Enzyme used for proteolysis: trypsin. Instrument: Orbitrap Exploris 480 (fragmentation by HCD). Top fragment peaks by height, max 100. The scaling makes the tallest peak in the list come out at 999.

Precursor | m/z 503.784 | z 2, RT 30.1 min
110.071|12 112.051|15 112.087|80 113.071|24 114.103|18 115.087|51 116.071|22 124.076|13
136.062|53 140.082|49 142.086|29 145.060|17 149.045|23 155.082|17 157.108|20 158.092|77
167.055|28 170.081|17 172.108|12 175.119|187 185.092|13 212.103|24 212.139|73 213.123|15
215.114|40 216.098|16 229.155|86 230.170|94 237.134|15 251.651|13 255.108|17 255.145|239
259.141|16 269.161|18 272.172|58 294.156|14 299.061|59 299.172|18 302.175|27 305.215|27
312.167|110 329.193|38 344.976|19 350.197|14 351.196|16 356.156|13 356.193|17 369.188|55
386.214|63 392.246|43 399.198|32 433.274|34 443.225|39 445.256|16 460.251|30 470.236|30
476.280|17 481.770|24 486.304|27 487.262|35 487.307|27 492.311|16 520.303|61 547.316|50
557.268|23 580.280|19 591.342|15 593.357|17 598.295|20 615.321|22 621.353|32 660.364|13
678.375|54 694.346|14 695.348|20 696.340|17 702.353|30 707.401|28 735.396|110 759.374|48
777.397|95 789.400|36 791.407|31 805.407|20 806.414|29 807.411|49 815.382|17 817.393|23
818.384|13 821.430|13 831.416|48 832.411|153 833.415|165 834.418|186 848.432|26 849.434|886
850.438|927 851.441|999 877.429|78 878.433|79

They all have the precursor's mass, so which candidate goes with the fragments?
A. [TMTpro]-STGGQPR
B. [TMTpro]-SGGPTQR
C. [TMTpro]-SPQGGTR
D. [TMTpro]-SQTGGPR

Candidate D, [TMTpro]-SQTGGPR. Count the b and y ions that match: 5 for A, 3 for B, 3 for C and 11 for D.

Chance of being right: 0.99
Assignments:
175.119,y1
272.172,y2
329.193,y3
386.214,y4
487.262,y5
615.321,y6
392.246,b1
520.303,b2
621.353,b3
678.375,b4
735.396,b5
157.108,y1-H2O
158.092,y1-NH3
255.145,y2-NH3
312.167,y3-NH3
369.188,y4-NH3
470.236,y5-NH3
598.295,y6-NH3
660.364,b4-H2O
492.311,a2
593.357,a3
707.401,a5
112.087,immonium R-NH3
305.215,tag ion